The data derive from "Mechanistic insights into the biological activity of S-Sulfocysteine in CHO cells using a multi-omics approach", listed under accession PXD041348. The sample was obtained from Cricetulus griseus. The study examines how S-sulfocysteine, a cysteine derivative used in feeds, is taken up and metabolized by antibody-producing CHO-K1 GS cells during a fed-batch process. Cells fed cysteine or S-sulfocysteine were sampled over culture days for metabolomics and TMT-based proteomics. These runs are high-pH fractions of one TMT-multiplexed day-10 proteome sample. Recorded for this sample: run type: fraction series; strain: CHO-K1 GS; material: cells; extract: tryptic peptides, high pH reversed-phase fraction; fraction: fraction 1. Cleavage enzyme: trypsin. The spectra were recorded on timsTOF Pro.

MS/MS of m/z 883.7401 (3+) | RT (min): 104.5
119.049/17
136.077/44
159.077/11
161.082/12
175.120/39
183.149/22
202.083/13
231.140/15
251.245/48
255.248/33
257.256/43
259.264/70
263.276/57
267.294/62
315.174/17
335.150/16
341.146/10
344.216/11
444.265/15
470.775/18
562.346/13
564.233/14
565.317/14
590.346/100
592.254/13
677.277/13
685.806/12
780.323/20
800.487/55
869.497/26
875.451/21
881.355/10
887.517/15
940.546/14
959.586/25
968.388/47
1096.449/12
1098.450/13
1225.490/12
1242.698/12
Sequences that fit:
- (tmtpro)-DGLPLSASTDYEQSTGMQEC(cam)R - almost certain
Formula: C102[13C]7H174N28[15N]2O42S2; Share of listed intensity explained: 43%; Backbone bonds with an ion: 11 of 20; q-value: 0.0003
Labelled peaks: immonium Y at 136.077 | int SA at 159.077 | y1 at 175.120 | y2 at 335.150 | a3 at 562.346 | b3 at 590.346 | y4 at 592.254 | y6 at 780.323 | b5 at 800.487 | b6-H2O at 869.497 | y7 at 881.355 | b6 at 887.517 | b7-H2O at 940.546 | y8 at 968.388 | y9 at 1096.449 | y10 at 1225.490